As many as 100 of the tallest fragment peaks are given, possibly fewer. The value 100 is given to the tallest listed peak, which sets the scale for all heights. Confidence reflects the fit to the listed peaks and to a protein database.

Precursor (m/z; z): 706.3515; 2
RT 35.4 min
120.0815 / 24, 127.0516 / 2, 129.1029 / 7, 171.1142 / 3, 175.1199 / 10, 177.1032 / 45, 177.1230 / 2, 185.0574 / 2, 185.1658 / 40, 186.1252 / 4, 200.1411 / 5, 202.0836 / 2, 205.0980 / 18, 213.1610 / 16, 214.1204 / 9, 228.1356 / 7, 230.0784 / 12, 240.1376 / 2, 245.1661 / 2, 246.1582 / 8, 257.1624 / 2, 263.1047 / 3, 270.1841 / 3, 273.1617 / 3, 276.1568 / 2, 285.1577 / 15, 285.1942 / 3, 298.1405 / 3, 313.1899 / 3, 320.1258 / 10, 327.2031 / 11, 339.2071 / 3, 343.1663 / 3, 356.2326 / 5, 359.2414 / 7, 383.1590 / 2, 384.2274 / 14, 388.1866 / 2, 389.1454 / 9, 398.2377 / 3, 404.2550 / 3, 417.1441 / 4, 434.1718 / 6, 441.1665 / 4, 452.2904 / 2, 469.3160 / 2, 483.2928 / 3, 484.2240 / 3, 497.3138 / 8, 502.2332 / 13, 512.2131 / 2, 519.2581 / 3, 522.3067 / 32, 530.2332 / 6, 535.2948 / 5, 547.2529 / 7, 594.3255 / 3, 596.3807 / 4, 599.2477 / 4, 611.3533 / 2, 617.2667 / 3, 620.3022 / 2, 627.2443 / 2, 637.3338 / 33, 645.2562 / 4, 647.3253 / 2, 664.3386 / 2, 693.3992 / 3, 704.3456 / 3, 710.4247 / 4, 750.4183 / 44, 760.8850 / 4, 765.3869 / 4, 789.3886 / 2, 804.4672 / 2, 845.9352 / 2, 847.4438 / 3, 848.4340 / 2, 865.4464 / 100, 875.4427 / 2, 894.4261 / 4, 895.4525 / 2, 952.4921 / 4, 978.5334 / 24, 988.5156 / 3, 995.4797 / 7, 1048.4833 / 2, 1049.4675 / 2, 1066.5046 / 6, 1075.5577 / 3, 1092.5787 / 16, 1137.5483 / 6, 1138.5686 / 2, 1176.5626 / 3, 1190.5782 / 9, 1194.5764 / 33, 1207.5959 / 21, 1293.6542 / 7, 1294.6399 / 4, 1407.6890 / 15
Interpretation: GFDNLDLDYLAR
Assignment confidence: 99%
Modifications: none
Molecular formula: C63H94N16O21
Calculated mass: 1410.6779 Da
Error: +7.4 ppm
Intensity explained: 56%
Backbone bonds with an ion: 10 of 11
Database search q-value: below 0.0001
What each peak is:
immonium F 120.0815
y1 175.1199
a2 177.1032
int NL-28 200.1411
int DN-28 202.0836
b2 205.0980
int NL 228.1356
int DN 230.0784
y2 246.1582
int FD 263.1047
b3 320.1258
y3 359.2414
b4-17 417.1441
b4 434.1718
a5 519.2581
y4 522.3067
b5-17 530.2332
b5 547.2529
y5-17 620.3022
y5 637.3338
b6-17 645.2562
y6 750.4183
y7-18 847.4438
y7 865.4464
y8 978.5334
y9-17 1075.5577
y9 1092.5787
y10-17 1190.5782
y10 1207.5959
Probably mixed in: IVGGVAVINVGAATETEMKEK (3+), giving b2 213.1610, b3 270.1841, y2 276.1568, b4 327.2031, y3 404.2550, b6 497.3138, y4 535.2948, b7 596.3807, y5 664.3386, y6 765.3869, y7 894.4261, y8 995.4797, y10 1137.5483, y11 1194.5764, y13 1407.6890

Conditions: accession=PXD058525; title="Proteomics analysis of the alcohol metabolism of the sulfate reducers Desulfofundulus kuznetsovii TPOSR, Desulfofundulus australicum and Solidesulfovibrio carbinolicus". Conditions of this sample: material: cells; genotype: wild type; treatment: electron donor: ethanol; dose: 20 mM; medium: sulfate basal medium with cobalt and vitamin B12; time: mid-exponential phase. The sample was digested using trypsin. MS2 spectra: HCD, acquired on Orbitrap Exploris 480.